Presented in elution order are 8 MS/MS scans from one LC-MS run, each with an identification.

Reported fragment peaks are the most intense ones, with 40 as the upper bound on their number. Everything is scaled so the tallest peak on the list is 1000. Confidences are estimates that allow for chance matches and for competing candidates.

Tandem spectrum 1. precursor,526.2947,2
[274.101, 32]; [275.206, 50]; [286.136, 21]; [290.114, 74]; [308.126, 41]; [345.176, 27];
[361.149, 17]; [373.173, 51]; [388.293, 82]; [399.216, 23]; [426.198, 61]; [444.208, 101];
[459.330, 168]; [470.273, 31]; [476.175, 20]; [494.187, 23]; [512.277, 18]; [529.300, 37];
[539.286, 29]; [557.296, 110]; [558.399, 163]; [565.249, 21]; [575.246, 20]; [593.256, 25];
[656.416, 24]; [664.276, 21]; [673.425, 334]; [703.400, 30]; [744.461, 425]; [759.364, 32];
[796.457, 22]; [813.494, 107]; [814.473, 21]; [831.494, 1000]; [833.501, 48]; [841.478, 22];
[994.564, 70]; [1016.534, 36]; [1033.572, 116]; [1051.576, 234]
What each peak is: 275.21: y2 +KK; 388.29: y3 +L; 459.33: y4 +A; 558.40: y5 +V; 673.43: y6 +D; 744.46: y7 +A; 831.49: y8 +S; 994.56: y9 +Y; 308.13: b3 +GYS; 494.19: b5 +AD; 593.26: b6 +V; 813.49: y8-H2O; 814.47: y8-NH3; 290.11: b3-H2O; 361.15: b4-H2O; 476.18: b5-H2O; 575.25: b6-H2O; 759.36: b8-H2O; 1051.58: prec; 274.10: int. SAD; 373.17: int. SADV
Match: GYSADVALKK
Confidence in the match: 0.99
Precursor error: +3.7 ppm | Bonds covered: 8 of 9

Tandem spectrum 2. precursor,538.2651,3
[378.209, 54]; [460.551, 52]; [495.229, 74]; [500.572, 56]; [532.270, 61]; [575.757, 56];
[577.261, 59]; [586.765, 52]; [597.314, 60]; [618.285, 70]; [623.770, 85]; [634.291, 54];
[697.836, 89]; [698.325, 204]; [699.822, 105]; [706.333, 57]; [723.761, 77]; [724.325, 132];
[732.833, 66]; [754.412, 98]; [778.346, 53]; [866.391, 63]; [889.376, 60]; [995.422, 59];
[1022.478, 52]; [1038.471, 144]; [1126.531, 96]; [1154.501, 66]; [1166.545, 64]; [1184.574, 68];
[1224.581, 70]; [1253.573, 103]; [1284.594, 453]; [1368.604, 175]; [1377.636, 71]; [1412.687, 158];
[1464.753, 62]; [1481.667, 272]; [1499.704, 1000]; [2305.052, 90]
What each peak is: 754.41: y6; 1126.53: y9 +ENE; 1284.59: y11 +GT; 1412.69: y12 +Q; 1499.70: y13 +S; 500.57: y13 3+; 1481.67: b13; 634.29: y11-NH3 2+; 697.84: y12-H2O 2+; 698.33: y12-NH3 2+; 732.83: b13-NH3 2+; 532.27: prec-H2O 3+
Match: ISQGTENEKHLEDL
Confidence in the match: 0.90
Precursor error: -0.3 ppm | Bonds covered: 6 of 13

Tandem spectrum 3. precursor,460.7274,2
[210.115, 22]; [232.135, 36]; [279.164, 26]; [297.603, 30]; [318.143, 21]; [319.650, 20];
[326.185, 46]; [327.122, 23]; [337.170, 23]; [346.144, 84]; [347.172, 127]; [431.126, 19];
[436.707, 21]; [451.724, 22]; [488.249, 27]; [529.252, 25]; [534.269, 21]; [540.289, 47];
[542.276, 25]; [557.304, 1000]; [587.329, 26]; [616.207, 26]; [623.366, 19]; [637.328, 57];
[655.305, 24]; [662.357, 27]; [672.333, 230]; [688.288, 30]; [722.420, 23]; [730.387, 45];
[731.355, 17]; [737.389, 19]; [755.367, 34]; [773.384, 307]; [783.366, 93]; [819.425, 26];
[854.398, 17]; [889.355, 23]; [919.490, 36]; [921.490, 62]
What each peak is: 347.17: y3 +DGR; 557.30: y5 +PI; 672.33: y6 +D; 773.38: y7 +T; 655.31: y6-NH3; 755.37: y7-H2O; 346.14: b3-H2O; 451.72: prec-H2O 2+
Match: FTDPIDGR
Confidence in the match: 0.99
Precursor error: +0.3 ppm | Bonds covered: 4 of 7

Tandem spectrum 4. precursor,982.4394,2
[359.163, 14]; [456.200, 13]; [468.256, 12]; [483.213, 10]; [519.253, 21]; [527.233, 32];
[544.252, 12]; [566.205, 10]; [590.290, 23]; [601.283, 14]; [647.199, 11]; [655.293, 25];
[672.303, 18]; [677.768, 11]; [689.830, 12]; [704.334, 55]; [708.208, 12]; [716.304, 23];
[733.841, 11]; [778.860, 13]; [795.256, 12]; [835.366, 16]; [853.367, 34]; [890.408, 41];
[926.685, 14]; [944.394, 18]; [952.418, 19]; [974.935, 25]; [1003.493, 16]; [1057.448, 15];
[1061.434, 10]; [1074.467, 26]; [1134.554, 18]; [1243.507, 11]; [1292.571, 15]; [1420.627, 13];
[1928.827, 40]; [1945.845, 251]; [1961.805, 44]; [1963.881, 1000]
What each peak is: 519.25: y4; 590.29: y5 +A; 704.33: y6 +N; 890.41: y7 +W; 1003.49: y8 +I; 1292.57: y10 +C[Carbamidomethyl]E; 1420.63: y11 +Q; 544.25: b5; 672.30: b6 +Q; 1074.47: b9 +C[Carbamidomethyl]EI; 527.23: b5-NH3; 655.29: b6-NH3; 1057.45: b9-NH3; 1243.51: b10-NH3; 1963.88: prec
Match: QMVNAQC[Carbamidomethyl]EIWNANETR
Confidence in the match: 0.90
Precursor error: -1.7 ppm | Bonds covered: 7 of 15

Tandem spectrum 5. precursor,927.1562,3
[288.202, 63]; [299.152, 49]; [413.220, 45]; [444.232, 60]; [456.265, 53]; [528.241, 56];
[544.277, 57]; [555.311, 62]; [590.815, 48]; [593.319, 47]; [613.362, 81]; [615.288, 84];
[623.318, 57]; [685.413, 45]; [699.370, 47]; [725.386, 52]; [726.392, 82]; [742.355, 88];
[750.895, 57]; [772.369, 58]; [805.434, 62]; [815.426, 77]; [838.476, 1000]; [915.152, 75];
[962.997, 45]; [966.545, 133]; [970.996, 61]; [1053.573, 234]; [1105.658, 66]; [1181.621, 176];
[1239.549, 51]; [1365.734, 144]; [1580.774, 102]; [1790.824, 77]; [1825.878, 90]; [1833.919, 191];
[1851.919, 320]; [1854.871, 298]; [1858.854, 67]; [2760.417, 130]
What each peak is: 288.20: y2 +IR; 613.36: y5 +PLD; 838.48: y8 +PGA; 966.55: y10 +GA; 1053.57: y11 +S; 1181.62: y12 +Q; 555.31: b5
Match: IEQALQGTVSGVNVTTQSGAPGAPLDIR
Confidence in the match: 0.90
Precursor error: -1.6 ppm | Bonds covered: 7 of 27

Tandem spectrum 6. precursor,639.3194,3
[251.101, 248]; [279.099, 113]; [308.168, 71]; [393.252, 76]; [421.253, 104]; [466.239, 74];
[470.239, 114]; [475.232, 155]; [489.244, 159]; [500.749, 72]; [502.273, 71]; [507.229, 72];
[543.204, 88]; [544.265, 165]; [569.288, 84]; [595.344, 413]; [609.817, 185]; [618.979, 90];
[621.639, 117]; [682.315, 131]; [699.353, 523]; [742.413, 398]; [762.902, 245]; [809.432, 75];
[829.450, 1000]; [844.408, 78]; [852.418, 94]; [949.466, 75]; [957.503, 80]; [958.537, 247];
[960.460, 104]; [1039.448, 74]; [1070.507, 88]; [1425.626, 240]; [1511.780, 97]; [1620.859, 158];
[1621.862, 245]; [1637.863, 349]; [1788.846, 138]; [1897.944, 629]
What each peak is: 595.34: y5; 742.41: y6 +F; 829.45: y7 +S; 957.50: y8 +Q; 762.90: y13 2+; 1637.86: y14 +L; 279.10: b2 +DY; 699.35: b6; 544.27: b9 2+ +PYQ; 1620.86: y14-NH3; 1070.51: b9-NH3; 251.10: a2; 1621.86: y14-NH3 M+1
Match: DYLVHAPYQSFAYLTK
Confidence in the match: 0.90
Precursor error: -7.9 ppm | Bonds covered: 7 of 15

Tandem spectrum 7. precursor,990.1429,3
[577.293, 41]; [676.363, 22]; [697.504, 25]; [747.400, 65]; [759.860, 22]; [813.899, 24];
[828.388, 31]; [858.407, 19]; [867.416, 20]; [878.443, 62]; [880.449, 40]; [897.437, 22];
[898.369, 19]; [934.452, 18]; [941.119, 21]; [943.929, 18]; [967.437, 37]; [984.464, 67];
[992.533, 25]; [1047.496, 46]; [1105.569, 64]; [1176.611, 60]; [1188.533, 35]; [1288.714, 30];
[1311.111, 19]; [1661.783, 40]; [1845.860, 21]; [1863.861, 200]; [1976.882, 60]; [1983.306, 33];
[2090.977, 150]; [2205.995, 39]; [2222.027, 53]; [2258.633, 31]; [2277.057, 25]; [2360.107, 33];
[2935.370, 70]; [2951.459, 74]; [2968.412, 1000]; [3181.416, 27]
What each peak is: 577.29: y5; 676.36: y6 +V; 747.40: y7 +A; 878.44: y8 +M; 1105.57: y10 +NI; 1176.61: y11 +A; 941.12: y25 3+; 1661.78: b14; 1863.86: b16 +MA; 2090.98: b18 +NI; 2222.03: b19 +M; 1845.86: b16-H2O; 984.46: prec-NH3 3+; 2968.41: prec
Match: FDGFIQDEQKNPLEMANIMAVNNTTK
Confidence in the match: 0.90
Precursor error: -1.3 ppm | Bonds covered: 8 of 25

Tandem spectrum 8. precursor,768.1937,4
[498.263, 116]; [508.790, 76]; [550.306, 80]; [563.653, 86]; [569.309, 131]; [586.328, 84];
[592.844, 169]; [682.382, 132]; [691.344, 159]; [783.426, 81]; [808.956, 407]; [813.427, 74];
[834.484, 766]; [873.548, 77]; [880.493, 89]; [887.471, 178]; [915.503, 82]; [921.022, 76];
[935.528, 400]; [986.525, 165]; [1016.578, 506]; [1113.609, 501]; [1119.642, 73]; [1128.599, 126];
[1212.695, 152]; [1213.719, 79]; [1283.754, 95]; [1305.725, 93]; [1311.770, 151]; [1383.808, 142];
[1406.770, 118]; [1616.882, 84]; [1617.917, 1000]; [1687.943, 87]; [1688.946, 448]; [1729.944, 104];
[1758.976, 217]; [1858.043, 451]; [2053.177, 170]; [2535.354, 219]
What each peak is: 834.48: y7; 935.53: y8 +T; 1119.64: y10 +AL; 1305.73: y12 +DA; 1406.77: y13 +T; 1616.88: y15 +PL; 808.96: y15 2+; 1687.94: y16 +A; 1758.98: y17 +A; 1858.04: y18 +V; 915.50: y26 3+; 1016.58: b9; 508.79: b9 2+; 1113.61: b10 +P; 1212.70: b11 +V; 1311.77: b12 +V; 921.02: y18-NH3 2+; 691.34: int. PIHDLD
Match: LLVPIHDLDPVVAAPLTDAALTPYSAIKR
Confidence in the match: 0.90
Precursor error: +6.0 ppm | Bonds covered: 12 of 28

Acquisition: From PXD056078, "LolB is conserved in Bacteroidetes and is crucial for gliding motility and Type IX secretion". Material from Flavobacterium johnsoniae was analysed. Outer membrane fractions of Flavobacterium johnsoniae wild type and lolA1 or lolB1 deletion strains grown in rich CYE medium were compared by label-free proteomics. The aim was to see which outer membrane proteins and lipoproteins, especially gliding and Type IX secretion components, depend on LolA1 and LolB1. Digestion: trypsin. Measured on timsTOF Pro.